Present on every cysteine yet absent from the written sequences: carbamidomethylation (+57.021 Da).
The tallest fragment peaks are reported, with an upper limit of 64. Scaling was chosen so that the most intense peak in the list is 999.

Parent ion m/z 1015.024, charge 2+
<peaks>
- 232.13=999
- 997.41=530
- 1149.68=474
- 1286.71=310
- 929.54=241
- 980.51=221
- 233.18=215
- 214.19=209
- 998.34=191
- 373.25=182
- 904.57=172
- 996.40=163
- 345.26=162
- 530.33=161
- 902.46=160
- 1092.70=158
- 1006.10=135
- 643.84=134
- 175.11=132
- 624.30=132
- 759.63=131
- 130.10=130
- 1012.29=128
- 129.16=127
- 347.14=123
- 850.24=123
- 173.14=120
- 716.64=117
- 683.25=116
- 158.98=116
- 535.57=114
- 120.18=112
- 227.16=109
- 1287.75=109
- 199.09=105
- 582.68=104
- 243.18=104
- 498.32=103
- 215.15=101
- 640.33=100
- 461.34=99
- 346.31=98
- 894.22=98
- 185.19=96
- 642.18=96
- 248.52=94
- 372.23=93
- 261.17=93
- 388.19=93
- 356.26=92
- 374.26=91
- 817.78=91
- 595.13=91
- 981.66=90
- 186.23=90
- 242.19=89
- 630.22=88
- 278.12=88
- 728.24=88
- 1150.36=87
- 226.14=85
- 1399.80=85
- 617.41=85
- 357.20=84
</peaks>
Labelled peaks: 175.11 = y1+ +R | 530.33 = y4+ +QLN | 617.41 = y5+ +S | 929.54 = y9+ | 1092.70 = y10+ +Y | 1149.68 = y11+ +G | 1286.71 = y12+ +H | 643.84 = y12++ | 1399.80 = y13+ +I | 894.22 = y18++ | 243.18 = b2+ +LE | 630.22 = b7+ | 1006.10 = precursor-H2O++ | 1287.75 = y12+ isotope
First choice: LESSGGVIHGYGLAASQLNR (confidence 0.99)
Mods: none | Calculated mass: 2028.0389 Da | Measured neutral mass: 2028.033 Da | Order not fixed by the main ion series: L1-E2, S3-V7, G12-A15, Q17-N19

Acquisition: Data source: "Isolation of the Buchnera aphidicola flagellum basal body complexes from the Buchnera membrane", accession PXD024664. Sample organism: Buchnera aphidicola str. APS (Acyrthosiphon pisum). The sample: strain: APS (symbiont of Acyrthosiphon pisum); material: Buchnera cells isolated from pea aphids; host: Acyrthosiphon pisum line LSR1, 4th instar. The protease used was trypsin. The peptides were measured on Orbitrap Fusion. Expect fragment mass errors of up to 0.5 m/z.